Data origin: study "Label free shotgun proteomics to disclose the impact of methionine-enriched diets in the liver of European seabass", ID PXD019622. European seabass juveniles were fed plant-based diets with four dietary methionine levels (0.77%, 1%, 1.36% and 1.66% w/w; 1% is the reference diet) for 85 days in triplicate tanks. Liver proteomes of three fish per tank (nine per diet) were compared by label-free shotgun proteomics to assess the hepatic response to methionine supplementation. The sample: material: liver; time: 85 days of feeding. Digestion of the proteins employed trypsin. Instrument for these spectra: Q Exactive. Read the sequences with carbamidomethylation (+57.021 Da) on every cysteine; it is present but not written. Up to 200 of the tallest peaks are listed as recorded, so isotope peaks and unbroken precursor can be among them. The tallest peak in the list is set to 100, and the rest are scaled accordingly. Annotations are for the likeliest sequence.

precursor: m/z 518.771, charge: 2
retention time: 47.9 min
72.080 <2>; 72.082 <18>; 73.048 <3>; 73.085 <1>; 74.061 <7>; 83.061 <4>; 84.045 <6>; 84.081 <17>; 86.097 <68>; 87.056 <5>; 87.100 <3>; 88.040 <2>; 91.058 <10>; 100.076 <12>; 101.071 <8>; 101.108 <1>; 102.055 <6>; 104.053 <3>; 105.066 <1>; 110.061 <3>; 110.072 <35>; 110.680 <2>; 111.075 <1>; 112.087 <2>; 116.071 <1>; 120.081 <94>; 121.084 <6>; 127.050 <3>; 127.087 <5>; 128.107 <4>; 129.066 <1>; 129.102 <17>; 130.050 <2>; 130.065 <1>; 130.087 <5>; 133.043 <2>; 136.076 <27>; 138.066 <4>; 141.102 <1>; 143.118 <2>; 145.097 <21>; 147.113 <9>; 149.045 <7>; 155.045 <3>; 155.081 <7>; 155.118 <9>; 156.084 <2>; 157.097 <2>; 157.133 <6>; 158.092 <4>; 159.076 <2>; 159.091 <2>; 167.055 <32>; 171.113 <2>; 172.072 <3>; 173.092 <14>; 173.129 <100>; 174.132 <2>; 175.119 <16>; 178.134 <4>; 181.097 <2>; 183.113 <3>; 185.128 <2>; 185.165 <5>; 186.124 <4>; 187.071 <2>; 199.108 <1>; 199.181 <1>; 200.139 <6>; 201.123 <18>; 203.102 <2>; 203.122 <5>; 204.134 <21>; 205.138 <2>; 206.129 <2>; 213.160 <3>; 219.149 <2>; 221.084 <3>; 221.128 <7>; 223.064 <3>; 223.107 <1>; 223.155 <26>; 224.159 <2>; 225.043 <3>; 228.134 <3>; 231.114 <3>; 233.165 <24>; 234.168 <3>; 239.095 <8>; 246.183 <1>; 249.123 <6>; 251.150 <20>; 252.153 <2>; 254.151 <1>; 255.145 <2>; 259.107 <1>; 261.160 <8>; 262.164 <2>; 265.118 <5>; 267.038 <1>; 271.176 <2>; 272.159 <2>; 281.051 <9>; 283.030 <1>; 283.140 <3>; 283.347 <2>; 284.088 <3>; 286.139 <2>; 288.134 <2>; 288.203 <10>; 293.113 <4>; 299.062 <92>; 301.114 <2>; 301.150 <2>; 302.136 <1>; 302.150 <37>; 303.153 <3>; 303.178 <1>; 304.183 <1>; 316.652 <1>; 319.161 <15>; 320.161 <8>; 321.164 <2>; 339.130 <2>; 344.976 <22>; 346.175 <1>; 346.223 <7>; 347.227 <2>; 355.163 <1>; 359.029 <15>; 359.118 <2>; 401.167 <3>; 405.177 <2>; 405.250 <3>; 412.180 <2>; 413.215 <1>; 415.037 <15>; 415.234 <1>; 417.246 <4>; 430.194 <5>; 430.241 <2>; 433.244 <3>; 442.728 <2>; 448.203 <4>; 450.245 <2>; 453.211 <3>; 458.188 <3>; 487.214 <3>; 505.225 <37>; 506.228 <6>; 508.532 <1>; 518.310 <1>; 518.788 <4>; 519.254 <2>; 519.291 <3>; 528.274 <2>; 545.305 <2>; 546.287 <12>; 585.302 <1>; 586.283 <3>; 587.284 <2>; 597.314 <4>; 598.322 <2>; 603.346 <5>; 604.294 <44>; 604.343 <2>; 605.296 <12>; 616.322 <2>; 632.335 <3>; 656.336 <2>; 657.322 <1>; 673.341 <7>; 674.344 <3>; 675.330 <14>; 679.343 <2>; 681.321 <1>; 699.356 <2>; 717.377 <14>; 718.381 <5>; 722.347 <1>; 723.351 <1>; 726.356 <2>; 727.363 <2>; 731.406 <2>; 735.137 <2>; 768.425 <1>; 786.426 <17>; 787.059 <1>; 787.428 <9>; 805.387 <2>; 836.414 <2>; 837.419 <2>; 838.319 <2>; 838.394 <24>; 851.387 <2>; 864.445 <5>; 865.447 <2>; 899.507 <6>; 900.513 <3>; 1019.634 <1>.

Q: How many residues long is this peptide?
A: Peptide length = 10 residues.

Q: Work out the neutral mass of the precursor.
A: First m/z − 1.00728, then × 2: 1035.527 Da.

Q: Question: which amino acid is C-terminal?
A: Lysine, K.

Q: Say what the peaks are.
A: imm V (72.082) | imm V isotope (73.085) | imm T (74.061) | imm E-H2O (84.045) | imm K-NH3 (84.081) | imm L/I (86.097) | imm L/I isotope (87.100) | imm D (88.040) | imm K (101.108) | imm E (102.055) | imm F (120.081) | imm F isotope (121.084) | y1-H2O (129.102) | y1-NH3 (130.087) | a2 (145.097) | y1 (147.113) | b2-H2O (155.081) | b2-H2O isotope (156.084) | b2 (173.092) | y2-H2O (186.124) | y2 (204.134) | y2 isotope (205.138) | internal VGE (286.139) | y3-H2O (301.150) | y3-NH3 (302.136) | b3-H2O (302.150) | b3-H2O isotope (303.153) | y3 (319.161) | internal GEDG (359.118) | internal VGED (401.167) | a4 (405.250) | b4-H2O (415.234) | y4-H2O (430.194) | b4 (433.244) | y4 (448.203) | y5-H2O (487.214) | y5 (505.225) | y5 isotope (506.228) | y6-H2O (586.283) | y6-H2O isotope (587.284) | y6 (604.294) | y6 isotope (605.296) | y7 (717.377) | y7 isotope (718.381) | y8 (864.445) | y8 isotope (865.447)

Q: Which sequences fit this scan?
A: ATFIVGEDGK [99%]
Further peaks fit a co-eluting peptide: HLLGWTGPR (2+), giving y1 (175.119) | b2 (251.150) | y4 (430.241) | y5 (616.322) | y6 (673.341) | y7 (786.426) | y8 (899.507)